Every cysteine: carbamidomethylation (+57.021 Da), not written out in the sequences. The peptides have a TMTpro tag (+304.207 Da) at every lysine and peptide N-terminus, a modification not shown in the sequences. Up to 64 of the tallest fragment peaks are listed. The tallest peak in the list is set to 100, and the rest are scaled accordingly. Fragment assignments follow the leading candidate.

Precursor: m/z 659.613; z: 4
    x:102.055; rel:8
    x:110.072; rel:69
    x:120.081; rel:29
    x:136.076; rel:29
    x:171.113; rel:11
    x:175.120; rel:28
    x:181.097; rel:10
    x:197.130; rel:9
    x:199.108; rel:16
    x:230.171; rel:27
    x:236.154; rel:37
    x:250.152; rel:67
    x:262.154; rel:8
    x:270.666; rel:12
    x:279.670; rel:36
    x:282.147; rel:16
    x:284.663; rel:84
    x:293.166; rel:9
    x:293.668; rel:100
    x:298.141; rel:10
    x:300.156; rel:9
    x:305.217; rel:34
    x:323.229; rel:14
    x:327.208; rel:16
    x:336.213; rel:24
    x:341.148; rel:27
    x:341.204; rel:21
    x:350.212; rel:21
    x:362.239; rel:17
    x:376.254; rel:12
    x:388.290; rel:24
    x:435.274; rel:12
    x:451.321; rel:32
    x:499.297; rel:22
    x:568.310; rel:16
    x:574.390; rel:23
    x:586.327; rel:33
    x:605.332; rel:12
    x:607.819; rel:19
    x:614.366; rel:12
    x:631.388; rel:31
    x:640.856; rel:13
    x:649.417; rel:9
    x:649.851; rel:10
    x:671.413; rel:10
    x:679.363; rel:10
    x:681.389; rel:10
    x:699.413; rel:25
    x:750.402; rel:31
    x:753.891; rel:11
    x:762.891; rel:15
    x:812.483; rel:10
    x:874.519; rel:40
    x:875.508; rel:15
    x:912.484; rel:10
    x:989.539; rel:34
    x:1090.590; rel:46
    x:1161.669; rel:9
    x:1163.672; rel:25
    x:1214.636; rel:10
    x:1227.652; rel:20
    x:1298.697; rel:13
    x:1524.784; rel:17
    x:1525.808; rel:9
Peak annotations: 175.120 (y1 +R) | 435.274 (y3 +FI) | 631.388 (y5 +PV) | 874.519 (y8 +GSV) | 989.539 (y9 +D) | 1090.590 (y10 +T) | 1227.652 (y11 +H) | 1298.697 (y12 +A) | 649.851 (y12++) | 1524.784 (y14 +PE) | 762.891 (y14++) | 912.484 (y17++ +PTT) | 362.239 (b1 +G) | 499.297 (b2 +H) | 250.152 (b2++) | 586.327 (b3 +S) | 293.668 (b3++) | 699.413 (b4 +L) | 350.212 (b4++) | 812.483 (b5 +L) | 614.366 (y5-NH3) | 605.332 (y11-H2O++) | 753.891 (y14-H2O++) | 568.310 (b3-H2O) | 284.663 (b3-H2O++) | 681.389 (b4-H2O) | 341.204 (b4-H2O++) | 171.113 (internal PT-CO) | 181.097 (internal PT-H2O) | 197.130 (internal VP) | 199.108 (internal PT) | 282.147 (internal PTT-H2O) | 298.141 (internal PEA) | 300.156 (internal PTT) | 102.055 (imm. E) | 110.072 (imm. H) | 120.081 (imm. F) | 305.217 (whole tag)
Ranked matches:
1. GHSLLPTTPEAHTDGSVPVFIR, 99%
Elemental formula: C112[13C]7H188N30[15N]2O35
Calculated mass: 2634.4090 Da
Cleavages seen: 14 of 21
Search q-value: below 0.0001
From protein: Malonate--CoA ligase ACSF3, mitochondrial (Acsf3, Q3URE1)
Organism: Mus musculus
Neutral mass: 2634.423 Da

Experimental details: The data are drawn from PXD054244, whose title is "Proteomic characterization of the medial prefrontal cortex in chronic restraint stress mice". organism=Mus musculus. Recorded for this sample: material: medial prefrontal cortex. Proteolysis: trypsin. Which instrument? Orbitrap Fusion Lumos.